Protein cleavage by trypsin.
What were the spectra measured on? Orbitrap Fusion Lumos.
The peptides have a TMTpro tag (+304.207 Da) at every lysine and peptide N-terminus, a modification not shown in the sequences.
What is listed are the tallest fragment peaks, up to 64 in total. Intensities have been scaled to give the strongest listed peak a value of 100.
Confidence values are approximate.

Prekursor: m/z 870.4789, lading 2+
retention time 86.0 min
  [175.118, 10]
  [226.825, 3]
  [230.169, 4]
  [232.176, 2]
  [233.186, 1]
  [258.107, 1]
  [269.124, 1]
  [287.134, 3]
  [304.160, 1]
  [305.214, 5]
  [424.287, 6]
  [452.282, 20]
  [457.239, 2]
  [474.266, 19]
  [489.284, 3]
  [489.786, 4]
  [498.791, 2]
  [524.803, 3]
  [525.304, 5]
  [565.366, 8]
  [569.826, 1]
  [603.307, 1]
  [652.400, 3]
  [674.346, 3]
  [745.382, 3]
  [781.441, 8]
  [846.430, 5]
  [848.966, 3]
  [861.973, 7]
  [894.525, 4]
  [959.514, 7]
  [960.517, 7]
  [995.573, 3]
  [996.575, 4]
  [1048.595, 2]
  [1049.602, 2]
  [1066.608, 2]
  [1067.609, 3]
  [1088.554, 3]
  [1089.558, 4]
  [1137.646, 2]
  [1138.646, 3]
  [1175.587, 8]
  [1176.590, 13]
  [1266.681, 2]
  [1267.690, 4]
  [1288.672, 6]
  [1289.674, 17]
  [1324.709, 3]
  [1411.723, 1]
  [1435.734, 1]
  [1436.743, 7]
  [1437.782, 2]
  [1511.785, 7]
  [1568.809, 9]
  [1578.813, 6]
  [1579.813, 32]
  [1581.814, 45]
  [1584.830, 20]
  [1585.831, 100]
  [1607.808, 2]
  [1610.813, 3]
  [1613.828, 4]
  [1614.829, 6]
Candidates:
* FLSELTAAEGLER, probability 99%
PTMs: only the fixed ones
Elemental formula: C71[13C]7H127N17[15N]2O25
Theoretical neutral mass: 1738.9426 Da
Precursor mass error: +0.4 ppm
Intensity explained: 31%
Bonds covered: 11 of 12
Neutral mass: 1738.943 Da
Order taken from the database: G10-L11
Explained peaks:
175.118 y1
258.107 AEG internal
287.134 y2-NH3
304.160 y2
305.214 cleaved tag
424.287 a1
452.282 b1
457.239 y4-NH3
474.266 y4
565.366 b2
603.307 y5
652.400 b3
674.346 y6
745.382 y7
781.441 b4
846.430 y8
894.525 b5
959.514 y9
960.517 y9 M+1
995.573 b6
996.575 b6 M+1
1048.595 b7-H2O
1049.602 b7-H2O M+1
1066.608 b7
1088.554 y10
1137.646 b8
1175.587 y11
1266.681 b9
1288.672 y12